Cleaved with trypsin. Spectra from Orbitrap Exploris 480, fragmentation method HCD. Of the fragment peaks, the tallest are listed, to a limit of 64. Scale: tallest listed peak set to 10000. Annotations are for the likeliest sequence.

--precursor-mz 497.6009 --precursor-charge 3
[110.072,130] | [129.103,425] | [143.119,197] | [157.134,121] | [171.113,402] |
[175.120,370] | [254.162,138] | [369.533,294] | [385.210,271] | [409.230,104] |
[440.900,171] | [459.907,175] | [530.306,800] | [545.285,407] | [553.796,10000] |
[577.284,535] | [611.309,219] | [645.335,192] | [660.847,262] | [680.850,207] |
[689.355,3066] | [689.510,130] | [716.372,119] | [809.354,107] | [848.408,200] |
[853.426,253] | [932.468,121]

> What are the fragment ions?
175.12 y1; 530.31 y4; 645.34 y5; 716.37 y6; 853.43 y7; 553.80 y9++; 611.31 y10++; 660.85 y11++; 440.90 y11+++; 689.36 y12++; 459.91 y12+++; 171.11 b2; 385.21 b4; 143.12 a2; 254.16 int PR; 577.28 int PRHAD; 110.07 imm. H

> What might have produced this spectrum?
LGVDPRHADQQVR, 99%